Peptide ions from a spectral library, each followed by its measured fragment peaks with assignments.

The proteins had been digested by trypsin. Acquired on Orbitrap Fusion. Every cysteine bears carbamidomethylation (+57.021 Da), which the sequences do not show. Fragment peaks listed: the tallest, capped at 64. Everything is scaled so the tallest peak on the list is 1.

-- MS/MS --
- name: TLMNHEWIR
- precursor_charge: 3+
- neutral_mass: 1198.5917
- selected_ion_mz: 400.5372
mz	Int.	Ion
120.080	0.047
129.055	0.036
129.102	0.113
130.086	0.071
142.122	0.044
143.118	0.088
147.065	0.046
147.113	0.165
148.046	0.048
148.054	0.051
148.063	0.057
148.072	0.089
148.081	0.166
148.110	0.191
148.119	0.105
148.128	0.069
148.137	0.055
148.146	0.049
148.154	0.047
158.092	0.103	y(1)-NH3+
169.133	0.190
175.119	0.338	y(1)+
187.144	1.000	a(2)+
201.069	0.065
213.069	0.064
215.139	0.066	b(2)+
217.137	0.076
235.082	0.094
252.109	0.068	int NH
260.196	0.114
267.109	0.091	int HE
271.177	0.041	y(2)-NH3+
288.204	0.098	y(2)+
316.129	0.036	int EW
324.155	0.039
365.138	0.064
366.123	0.093
370.695	0.288	y(5)++
373.281	0.042
375.688	0.059
381.151	0.053	int NHE
383.150	0.109	int MNH
383.721	0.048
410.198	0.050
410.692	0.096
419.204	0.078	y(6)-NH3++
427.718	0.085	y(6)++
474.282	0.427	y(3)+
475.251	0.047
475.718	0.062
484.725	0.103	y(7)-NH3++
486.367	0.051
493.239	0.052	y(7)++
512.191	0.049	int MNHE
523.338	0.044
541.345	0.040
585.315	0.079	y(4)-H2O+
603.324	0.608	y(4)+
615.410	0.044
626.432	0.046
740.383	0.302	y(5)+
837.403	0.081	y(6)-NH3+
854.428	0.208	y(6)+
985.471	0.036	y(7)+
Probability: 99%

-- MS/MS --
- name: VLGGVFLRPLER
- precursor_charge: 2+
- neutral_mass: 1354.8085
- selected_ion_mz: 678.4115
mz	Int.	Ion
120.081	0.086	F immonium
129.102	0.043
158.092	0.080	y(1)-NH3+
169.133	0.032
175.119	1.000	y(1)+
185.165	0.700	a(2)+
197.128	0.039
213.160	0.251	b(2)+
214.119	0.116	int GGV
228.134	0.044	int LGG
233.132	0.047
233.164	0.029
270.180	0.047	b(3)+
299.207	0.174	a(4)+
304.164	0.035	y(2)+
313.186	0.030
327.203	0.201	b(4)+
376.152	0.031
398.276	0.112	a(5)+
400.235	0.048
426.271	0.030	b(5)+
446.277	0.051
454.266	0.031
465.780	0.092	y(7)++
496.289	0.035	y(4)-H2O+
497.271	0.086	y(4)-NH3+
513.313	0.101
514.295	0.432	y(4)+
543.824	0.041	y(9)++
572.336	0.157	y(10)++
628.876	0.310	y(11)++
636.350	0.029
653.371	0.171	y(5)-NH3+
660.893	0.125
669.407	0.105	prec-H2O++
743.452	0.038
766.455	0.258	y(6)-NH3+
774.193	0.029
774.447	0.049
842.526	0.195	b(8)+
847.450	0.038
870.517	0.127
888.530	0.036
913.525	0.550	y(7)-NH3+
930.546	0.084	y(7)+
969.559	0.035
979.487	0.043
987.563	0.130
1012.587	0.084	y(8)-NH3+
1024.657	0.037
1026.601	0.028
1069.611	0.120	y(9)-NH3+
1083.625	0.260
1094.511	0.071
1101.643	0.050
1125.652	0.039	y(10)-H2O+
1126.635	0.873	y(10)-NH3+
1133.694	0.029
1143.658	0.158	y(10)+
1153.706	0.429	a(11)+
1181.703	0.456	b(11)+
1196.712	0.035
1199.713	0.215
1239.714	0.200	y(11)-NH3+
Probability: 99%

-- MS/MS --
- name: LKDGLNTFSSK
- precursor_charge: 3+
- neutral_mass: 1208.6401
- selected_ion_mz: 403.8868
mz	Int.	Ion
120.081	0.417	F immonium
129.102	1.000	y(1)-H2O+
130.086	0.190	y(1)-NH3+
143.118	0.059
146.060	0.048
147.076	0.040
147.113	0.374	y(1)+
173.056	0.058	int DG
175.119	0.081
195.076	0.086
198.123	0.047
199.108	0.063	b(4)-NH3++
216.098	0.058	int NT
216.134	0.137	y(2)-H2O+
221.128	0.157	int TF-CO
223.064	0.058
226.119	0.070
233.092	0.040
234.145	0.457	y(2)+
241.161	0.043
242.186	0.070	b(2)+
244.129	0.076	int KD
249.123	0.058	int TF
250.165	0.141
258.145	0.044
259.074	0.092
268.129	0.055
286.139	0.094	int DGL
293.222	0.092
298.672	0.049
299.062	0.073
303.165	0.062	y(3)-H2O+
304.161	0.062
317.161	0.047
318.145	0.047
321.177	0.759	y(3)+
329.145	0.111
357.212	0.048	b(3)+
369.213	0.039
386.239	0.153	a(4)+
396.224	0.045	b(4)-H2O+
397.208	0.044	b(4)-NH3+
400.183	0.042	int DGLN
414.235	0.084	b(4)+
417.245	0.088
424.219	0.039
442.229	0.054
450.234	0.086	y(4)-H2O+
466.228	0.050
468.245	0.365	y(4)+
499.325	0.065	a(5)+
511.250	0.059
527.319	0.044	b(5)+
528.280	0.061
530.330	0.191
551.282	0.053	y(5)-H2O+
568.312	0.064
569.292	0.176	y(5)+
603.276	0.047
641.361	0.040	b(6)+
648.301	0.042
665.325	0.117	y(6)-H2O+
666.309	0.121	y(6)-NH3+
683.336	0.093	y(6)+
Probability: 99%